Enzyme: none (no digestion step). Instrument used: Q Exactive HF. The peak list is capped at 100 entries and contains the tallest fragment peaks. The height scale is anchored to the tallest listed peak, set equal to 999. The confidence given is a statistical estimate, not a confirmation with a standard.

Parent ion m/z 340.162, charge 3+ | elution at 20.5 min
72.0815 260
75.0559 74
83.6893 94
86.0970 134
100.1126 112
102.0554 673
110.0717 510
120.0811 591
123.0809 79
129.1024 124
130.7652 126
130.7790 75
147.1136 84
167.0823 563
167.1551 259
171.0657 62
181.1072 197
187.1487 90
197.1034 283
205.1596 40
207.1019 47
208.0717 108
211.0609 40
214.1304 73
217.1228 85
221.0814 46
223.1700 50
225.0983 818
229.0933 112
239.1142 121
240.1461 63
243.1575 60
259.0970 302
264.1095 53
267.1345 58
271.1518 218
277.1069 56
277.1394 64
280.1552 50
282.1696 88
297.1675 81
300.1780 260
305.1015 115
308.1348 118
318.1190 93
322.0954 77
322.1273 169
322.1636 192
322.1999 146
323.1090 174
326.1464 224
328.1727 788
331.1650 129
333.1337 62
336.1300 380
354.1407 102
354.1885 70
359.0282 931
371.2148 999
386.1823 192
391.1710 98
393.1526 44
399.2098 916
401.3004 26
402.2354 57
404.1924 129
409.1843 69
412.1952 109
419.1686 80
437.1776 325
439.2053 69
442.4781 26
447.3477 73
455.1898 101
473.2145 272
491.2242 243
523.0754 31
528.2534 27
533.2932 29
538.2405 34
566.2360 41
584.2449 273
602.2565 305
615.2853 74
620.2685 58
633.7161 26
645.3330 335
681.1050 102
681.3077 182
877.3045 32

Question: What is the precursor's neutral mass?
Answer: Neutral mass: 1017.464 Da; formula: (m/z − 1.00728) × 3.

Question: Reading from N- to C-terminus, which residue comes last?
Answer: Phenylalanine (F)

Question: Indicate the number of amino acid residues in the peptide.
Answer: The peptide is 10 residues long.

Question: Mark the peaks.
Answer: 267.1345 y(2), 404.1924 y(3), 491.2242 y(4), 620.2685 y(5), 214.1304 b(2), 271.1518 b(3), 328.1727 b(4), 399.2098 b(5), 528.2534 b(6), 615.2853 b(7), 386.1823 y(3)-H2O, 473.2145 y(4)-H2O, 602.2565 y(5)-H2O, 197.1034 b(2)-NH3, 243.1575 a(3), 300.1780 a(4), 371.2148 a(5), 308.1348 internal SHT-H2O, 326.1464 internal SHT, 336.1300 internal ESH-H2O, 354.1407 internal ESH, 455.1898 internal ESHT, 102.0554 immonium E, 110.0717 immonium H, 120.0811 immonium F

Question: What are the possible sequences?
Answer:
1. GRGGAESHTF (almost certain)